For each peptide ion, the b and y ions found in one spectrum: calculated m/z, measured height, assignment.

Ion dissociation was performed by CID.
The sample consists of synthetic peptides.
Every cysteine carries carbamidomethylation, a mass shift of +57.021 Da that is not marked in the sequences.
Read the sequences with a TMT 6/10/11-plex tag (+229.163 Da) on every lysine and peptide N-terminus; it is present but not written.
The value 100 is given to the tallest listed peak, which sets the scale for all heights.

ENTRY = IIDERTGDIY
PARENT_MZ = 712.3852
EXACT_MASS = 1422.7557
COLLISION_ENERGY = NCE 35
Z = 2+
m/z, int, ion
343.254, 7, b1
428.758, 3, b5 2+
456.338, 5, b2
541.262, 1, y9 2+
565.306, 97, b8 2+
571.365, 100, b3
621.848, 32, b9 2+
700.408, 5, b4
724.362, 5, y6
853.405, 78, y7
856.509, 1, b5
968.432, 4, y8
1081.516, 8, y9
//

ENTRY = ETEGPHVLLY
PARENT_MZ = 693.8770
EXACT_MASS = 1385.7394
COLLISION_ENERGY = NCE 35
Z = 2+
m/z, int, ion
440.722, 52, b6 2+
490.256, 75, b7 2+
546.798, 100, b8 2+
589.303, 16, b3
603.340, 87, b9 2+
646.325, 4, b4
743.377, 2, b5
798.451, 2, y7
880.436, 5, b6
979.505, 5, b7
//

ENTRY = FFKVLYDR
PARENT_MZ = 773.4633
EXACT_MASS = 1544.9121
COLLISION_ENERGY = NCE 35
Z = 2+
m/z, int, ion
290.146, 1, y2
377.239, 7, b1
453.209, 3, y3
490.820, 4, b4 2+
511.813, 1, y6 2+
524.307, 3, b2
547.362, 15, b5 2+
566.293, 4, y4
585.348, 6, y7 2+
628.894, 7, b6 2+
665.362, 5, y5
686.407, 100, b7 2+
881.565, 7, b3
980.633, 7, b4
1022.620, 4, y6
1093.717, 7, b5
1169.688, 8, y7
1256.781, 4, b6
1371.808, 54, b7
//

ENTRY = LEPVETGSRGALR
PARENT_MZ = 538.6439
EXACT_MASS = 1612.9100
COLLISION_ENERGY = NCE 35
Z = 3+
m/z, int, ion
175.119, 7, y1
288.203, 2, y2
330.201, 1, y6 2+
343.254, 8, b1
359.240, 4, y3
409.236, 100, y8 2+
416.262, 11, y4
472.297, 43, b2
473.757, 9, y9 2+
523.291, 8, y10 2+
569.350, 9, b3
572.363, 61, y5
599.835, 6, b9 2+
628.346, 3, b10 2+
636.339, 18, y12 2+
663.864, 22, b11 2+
668.418, 21, b4
720.406, 55, b12 2+
797.461, 52, b5
817.464, 2, y8
898.508, 1, b6
//

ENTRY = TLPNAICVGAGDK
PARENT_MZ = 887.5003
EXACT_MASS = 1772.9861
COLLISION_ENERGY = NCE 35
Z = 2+
m/z, int, ion
331.218, 22, b1
376.276, 56, y1
444.302, 41, b2
491.303, 3, y2
548.324, 12, y3
619.361, 7, y4
655.398, 13, b4
665.853, 4, y11 2+
676.383, 44, y5
722.395, 6, y12 2+
726.435, 22, b5
775.451, 18, y6
839.519, 37, b6
935.482, 46, y7
999.549, 17, b7
1048.566, 20, y8
1098.618, 17, b8
1119.603, 11, y9
1155.639, 6, b9
1226.677, 9, b10
1233.646, 5, y10
1283.698, 2, b11
1330.699, 100, y11
1398.725, 48, b12
1443.783, 10, y12
//

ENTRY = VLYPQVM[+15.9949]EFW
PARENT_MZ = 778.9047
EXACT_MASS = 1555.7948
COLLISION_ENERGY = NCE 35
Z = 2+
m/z, int, ion
329.239, 5, b1
352.166, 7, y2
442.323, 16, b2
481.208, 2, y3
605.386, 100, b3
628.244, 11, y4
727.312, 4, y5
830.497, 11, b5
929.566, 32, b6
952.423, 69, y7
1076.601, 8, b7
1115.487, 12, y8
1205.644, 15, b8
1228.571, 4, y9
1352.712, 5, b9
//

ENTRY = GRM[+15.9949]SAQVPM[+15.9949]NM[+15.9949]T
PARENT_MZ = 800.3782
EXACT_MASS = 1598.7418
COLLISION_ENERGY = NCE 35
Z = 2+
m/z, int, ion
625.232, 56, y5
667.331, 6, b10 2+
677.360, 11, b4
724.300, 6, y6
740.849, 11, b11 2+
876.456, 11, b6
975.524, 100, b7
//

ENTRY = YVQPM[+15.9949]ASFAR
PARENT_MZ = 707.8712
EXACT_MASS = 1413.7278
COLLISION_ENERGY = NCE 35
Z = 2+
m/z, int, ion
393.234, 67, b1
492.302, 33, b2
620.361, 100, b3
698.329, 67, y6
795.382, 33, y7
1022.518, 67, b7
//

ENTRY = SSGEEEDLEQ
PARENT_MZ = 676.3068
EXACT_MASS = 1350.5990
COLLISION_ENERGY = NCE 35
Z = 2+
m/z, int, ion
276.119, 17, y2
317.202, 2, b1
389.203, 4, y3
461.256, 1, b3
504.230, 7, y4
590.298, 8, b4
633.273, 11, y5
719.341, 8, b5
762.315, 4, y6
848.383, 18, b6
963.410, 24, b7
1035.411, 1, y9
1076.495, 72, b8
1205.537, 100, b9
//

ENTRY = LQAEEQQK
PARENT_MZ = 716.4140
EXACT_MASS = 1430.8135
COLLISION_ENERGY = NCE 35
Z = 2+
m/z, int, ion
343.254, 55, b1
376.276, 52, y1
471.313, 74, b2
481.261, 5, y6 2+
504.334, 24, y2
542.350, 34, b3
545.291, 7, y7 2+
632.393, 64, y3
671.393, 100, b4
761.435, 55, y4
800.435, 64, b5
890.478, 55, y5
928.494, 41, b6
961.515, 100, y6
1056.552, 62, b7
1089.574, 74, y7
//

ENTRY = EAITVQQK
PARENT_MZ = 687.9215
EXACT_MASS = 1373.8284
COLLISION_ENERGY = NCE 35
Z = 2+
m/z, int, ion
359.213, 75, b1
376.276, 40, y1
430.250, 67, b2
504.334, 38, y2
508.819, 3, y7 2+
543.334, 79, b3
632.393, 74, y3
644.382, 56, b4
731.461, 38, y4
743.450, 34, b5
832.509, 100, y5
871.509, 32, b6
945.593, 38, y6
999.567, 24, b7
1016.630, 76, y7
//

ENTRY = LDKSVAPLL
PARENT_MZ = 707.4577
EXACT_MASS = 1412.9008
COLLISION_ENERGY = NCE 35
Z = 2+
m/z, int, ion
245.186, 2, y2
342.239, 13, y3
343.254, 6, b1
413.276, 5, y4
451.789, 16, b4 2+
458.281, 26, b2
478.821, 3, y7 2+
501.323, 42, b5 2+
536.334, 1, y8 2+
536.842, 89, b6 2+
585.368, 34, b7 2+
641.910, 100, b8 2+
815.539, 2, b3
902.571, 4, b4
956.634, 21, y7
1001.640, 17, b5
1071.661, 6, y8
1072.677, 54, b6
//

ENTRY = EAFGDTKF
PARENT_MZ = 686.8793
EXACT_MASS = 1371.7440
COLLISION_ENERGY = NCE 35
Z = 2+
m/z, int, ion
359.213, 29, b1
430.250, 17, b2
523.344, 9, y2
577.318, 17, b3
604.340, 54, b7 2+
624.392, 100, y3
634.340, 5, b4
739.419, 4, y4
749.367, 100, b5
796.440, 21, y5
850.414, 4, b6
943.509, 17, y6
1014.546, 25, y7
//

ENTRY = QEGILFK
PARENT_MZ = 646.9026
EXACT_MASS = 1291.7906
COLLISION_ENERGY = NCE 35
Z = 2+
m/z, int, ion
358.229, 52, b1
375.260, 2, y4 2+
376.276, 62, y1
487.271, 88, b2
523.344, 77, y2
544.293, 49, b3
636.428, 81, y3
657.377, 59, b4
749.512, 19, y4
770.461, 54, b5
806.534, 100, y5
917.529, 44, b6
935.576, 68, y6
//